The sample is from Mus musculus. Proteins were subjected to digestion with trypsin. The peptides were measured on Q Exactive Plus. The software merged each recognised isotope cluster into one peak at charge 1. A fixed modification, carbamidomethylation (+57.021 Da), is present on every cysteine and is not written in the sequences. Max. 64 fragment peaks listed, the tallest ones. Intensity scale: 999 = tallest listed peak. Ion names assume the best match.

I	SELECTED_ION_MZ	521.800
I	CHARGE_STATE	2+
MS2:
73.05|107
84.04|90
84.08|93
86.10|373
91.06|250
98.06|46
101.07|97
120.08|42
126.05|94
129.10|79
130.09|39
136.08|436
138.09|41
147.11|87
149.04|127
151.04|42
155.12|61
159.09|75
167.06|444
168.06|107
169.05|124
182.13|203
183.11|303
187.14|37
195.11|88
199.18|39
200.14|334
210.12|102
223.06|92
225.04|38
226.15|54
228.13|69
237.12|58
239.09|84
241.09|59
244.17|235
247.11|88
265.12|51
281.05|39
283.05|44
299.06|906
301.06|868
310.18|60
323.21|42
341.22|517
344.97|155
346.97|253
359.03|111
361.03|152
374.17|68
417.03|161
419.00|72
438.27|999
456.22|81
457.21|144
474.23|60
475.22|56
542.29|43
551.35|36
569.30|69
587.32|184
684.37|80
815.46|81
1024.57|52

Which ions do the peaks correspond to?
Q-NH3 immonium at 84.04; K-NH3 immonium at 84.08; L/I immonium at 86.10; a1 at 101.07; y1-H2O at 129.10; y1-NH3 at 130.09; Y immonium at 136.08; y1 at 147.11; a2 at 200.14; b2-H2O at 210.12; y2-H2O at 226.15; b2 at 228.13; y2 at 244.17; y3-H2O at 323.21; y3 at 341.22; b3-NH3 at 374.17; y4 at 438.27; b4-H2O at 474.23; b4-NH3 at 475.22; y5 at 551.35; b5-H2O at 587.32; b6-H2O at 684.37; y7 at 815.46

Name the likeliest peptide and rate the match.
QVYTIPPPK
Confidence: 99%

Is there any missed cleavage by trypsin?
None were missed.

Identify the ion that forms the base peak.
The m/z 438.27 peak is y4, meaning the last 4 residues (PPPK), charge 1+.

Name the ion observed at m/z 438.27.
That peak, m/z 438.27, is y4: the last 4 residues (PPPK), charge 1+.

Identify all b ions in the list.
b2.